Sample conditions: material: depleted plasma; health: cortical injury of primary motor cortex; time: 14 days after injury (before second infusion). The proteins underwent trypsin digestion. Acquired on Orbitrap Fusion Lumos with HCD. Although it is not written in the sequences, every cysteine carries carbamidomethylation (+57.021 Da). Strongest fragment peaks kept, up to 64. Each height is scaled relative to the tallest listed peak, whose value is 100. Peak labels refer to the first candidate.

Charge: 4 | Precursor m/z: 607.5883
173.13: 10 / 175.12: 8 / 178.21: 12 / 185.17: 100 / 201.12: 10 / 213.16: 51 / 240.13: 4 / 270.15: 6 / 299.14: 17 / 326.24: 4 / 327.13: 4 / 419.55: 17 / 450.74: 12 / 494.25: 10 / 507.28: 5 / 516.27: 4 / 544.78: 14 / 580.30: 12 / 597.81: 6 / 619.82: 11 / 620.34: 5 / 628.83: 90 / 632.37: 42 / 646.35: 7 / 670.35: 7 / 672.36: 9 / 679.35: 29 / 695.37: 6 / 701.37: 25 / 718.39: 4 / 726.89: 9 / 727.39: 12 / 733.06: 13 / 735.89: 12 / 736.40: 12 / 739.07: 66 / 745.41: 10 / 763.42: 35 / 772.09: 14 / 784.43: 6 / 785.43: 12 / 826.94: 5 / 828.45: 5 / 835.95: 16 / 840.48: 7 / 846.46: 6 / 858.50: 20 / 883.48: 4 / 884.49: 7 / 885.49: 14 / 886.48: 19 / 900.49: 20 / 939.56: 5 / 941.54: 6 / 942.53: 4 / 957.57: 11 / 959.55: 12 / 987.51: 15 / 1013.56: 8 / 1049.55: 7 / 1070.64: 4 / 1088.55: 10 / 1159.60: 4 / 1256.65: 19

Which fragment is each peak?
[(175.12, "y1"), (632.37, "y6"), (763.42, "y7"), (450.74, "y8++"), (987.51, "y9"), (1088.55, "y10"), (544.78, "y10++"), (1159.60, "y11"), (580.30, "y11++"), (1256.65, "y12"), (628.83, "y12++"), (419.55, "y12+++"), (679.35, "y13++"), (735.89, "y14++"), (785.43, "y15++"), (835.95, "y16++"), (672.36, "y19+++"), (701.37, "y20+++"), (739.07, "y21+++"), (772.09, "y22+++"), (213.16, "b2"), (326.24, "b3"), (858.50, "b8"), (957.57, "b9"), (1070.64, "b10"), (745.41, "y7-H2O"), (619.82, "y12-H2O++"), (670.35, "y13-H2O++"), (726.89, "y14-H2O++"), (826.94, "y16-H2O++"), (840.48, "b8-H2O"), (939.56, "b9-H2O"), (185.17, "a2"), (173.13, "internal-LS-CO"), (201.12, "internal-LS"), (270.15, "internal-TPA"), (727.39, "y14-H2O++ 13C"), (736.40, "y14++ 13C")]

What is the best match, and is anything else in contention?
LVLSSEKTVLTPATSHMGSVTIR [firm]

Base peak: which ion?
For m/z 185.17, the assignment is a2: the first 2 residues (LV), charge 1+, minus CO.

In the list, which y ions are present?
y1, y6, y7, y8, y9, y10, y11, y12, y13, y14, y15, y16, y19, y20, y21 and y22.